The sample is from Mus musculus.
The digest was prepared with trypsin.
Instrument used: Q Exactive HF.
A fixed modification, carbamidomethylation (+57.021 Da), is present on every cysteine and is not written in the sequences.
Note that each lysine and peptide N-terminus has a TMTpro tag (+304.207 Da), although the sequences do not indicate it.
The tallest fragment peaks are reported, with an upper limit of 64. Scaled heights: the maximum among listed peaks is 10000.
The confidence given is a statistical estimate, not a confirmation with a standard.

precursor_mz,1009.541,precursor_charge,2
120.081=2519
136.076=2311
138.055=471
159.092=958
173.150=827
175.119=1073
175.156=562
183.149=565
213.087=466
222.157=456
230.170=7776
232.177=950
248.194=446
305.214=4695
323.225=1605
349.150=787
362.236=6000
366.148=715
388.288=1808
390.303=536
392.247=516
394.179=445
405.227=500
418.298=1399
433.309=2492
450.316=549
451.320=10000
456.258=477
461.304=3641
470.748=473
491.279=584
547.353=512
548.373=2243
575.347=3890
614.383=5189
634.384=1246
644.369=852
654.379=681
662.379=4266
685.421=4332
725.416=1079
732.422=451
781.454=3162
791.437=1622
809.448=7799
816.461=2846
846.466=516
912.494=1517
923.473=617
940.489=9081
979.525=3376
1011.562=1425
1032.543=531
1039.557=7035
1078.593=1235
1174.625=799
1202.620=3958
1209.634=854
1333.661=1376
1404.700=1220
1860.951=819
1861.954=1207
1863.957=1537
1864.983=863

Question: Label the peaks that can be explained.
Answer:
m/z 451.320: y1 +K
m/z 614.383: y2 +Y
m/z 685.421: y3 +A
m/z 816.461: y4 +M
m/z 979.525: y5 +Y
m/z 1078.593: y6 +V
m/z 1209.634: y7 +M
m/z 362.236: b1 +G
m/z 461.304: b2 +V
m/z 575.347: b3 +N
m/z 662.379: b4 +S
m/z 809.448: b5 +F
m/z 940.489: b6 +M
m/z 1039.557: b7 +V
m/z 1202.620: b8 +Y
m/z 1333.661: b9 +M
m/z 1404.700: b10 +A
m/z 644.369: b4-H2O
m/z 791.437: b5-H2O
m/z 433.309: a2
m/z 547.353: a3
m/z 634.384: a4
m/z 781.454: a5
m/z 912.494: a6
m/z 1011.562: a7
m/z 1174.625: a8
m/z 349.150: NSF internal
m/z 366.148: SFM internal
m/z 394.179: MVY internal
m/z 120.081: immonium F
m/z 136.076: immonium Y
m/z 305.214: whole tag

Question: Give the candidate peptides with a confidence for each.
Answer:
  GVNSFMVYMAYK (99%)

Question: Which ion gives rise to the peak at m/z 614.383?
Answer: At m/z 614.383: y2, corresponding to the last 2 residues (YK), charge 1+.

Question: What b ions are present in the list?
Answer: b1, b2, b3, b4, b5, b6, b7, b8, b9 and b10.

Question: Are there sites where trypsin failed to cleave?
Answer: Missed cleavages: none.

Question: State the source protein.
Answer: Dihydropyrimidinase-related protein 3 (Dpysl3, Q62188), residues 160 to 171.